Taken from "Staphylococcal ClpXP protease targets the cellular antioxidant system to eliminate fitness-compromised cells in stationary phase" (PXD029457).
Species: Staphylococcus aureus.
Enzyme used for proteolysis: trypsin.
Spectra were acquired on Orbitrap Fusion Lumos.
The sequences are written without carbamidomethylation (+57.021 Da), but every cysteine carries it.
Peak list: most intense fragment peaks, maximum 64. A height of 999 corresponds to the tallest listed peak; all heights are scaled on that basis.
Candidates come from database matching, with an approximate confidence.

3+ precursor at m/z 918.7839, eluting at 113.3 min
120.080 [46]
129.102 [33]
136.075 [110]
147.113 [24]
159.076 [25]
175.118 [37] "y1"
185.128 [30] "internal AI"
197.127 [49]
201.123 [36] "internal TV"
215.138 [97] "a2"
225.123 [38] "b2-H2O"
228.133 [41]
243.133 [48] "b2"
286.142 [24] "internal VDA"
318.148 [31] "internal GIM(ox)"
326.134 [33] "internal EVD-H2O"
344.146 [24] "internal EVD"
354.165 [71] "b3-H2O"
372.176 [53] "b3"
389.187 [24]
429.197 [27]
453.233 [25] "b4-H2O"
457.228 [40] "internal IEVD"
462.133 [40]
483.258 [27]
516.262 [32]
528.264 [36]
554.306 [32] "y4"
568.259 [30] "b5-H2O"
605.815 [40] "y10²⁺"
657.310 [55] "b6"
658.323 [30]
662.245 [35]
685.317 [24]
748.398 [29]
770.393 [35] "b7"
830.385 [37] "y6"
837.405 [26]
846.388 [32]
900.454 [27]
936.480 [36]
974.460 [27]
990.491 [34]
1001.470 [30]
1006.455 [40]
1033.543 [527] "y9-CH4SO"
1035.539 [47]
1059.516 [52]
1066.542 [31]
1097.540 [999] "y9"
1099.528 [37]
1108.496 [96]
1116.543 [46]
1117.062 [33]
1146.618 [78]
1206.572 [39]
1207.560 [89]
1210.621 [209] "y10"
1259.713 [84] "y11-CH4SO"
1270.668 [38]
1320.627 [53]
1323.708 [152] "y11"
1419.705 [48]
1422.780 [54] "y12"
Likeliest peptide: EIEVDAICDGETVIIPGIM(ox)EHIER
Estimated confidence: 90%
Modifications: oxidation on M19
Calculated monoisotopic mass: 2753.3252 Da
Mass error: +1.7 ppm
Matched intensity: 64%
Backbone bonds with an ion: 11 of 23
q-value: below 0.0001
Protein's organism: Staphylococcus aureus
Precursor neutral mass: 2753.330 Da
Residues the ladder does not order: E1-I2, V4-A6, C8-T12, P16-I18, M19-E20, H21-E23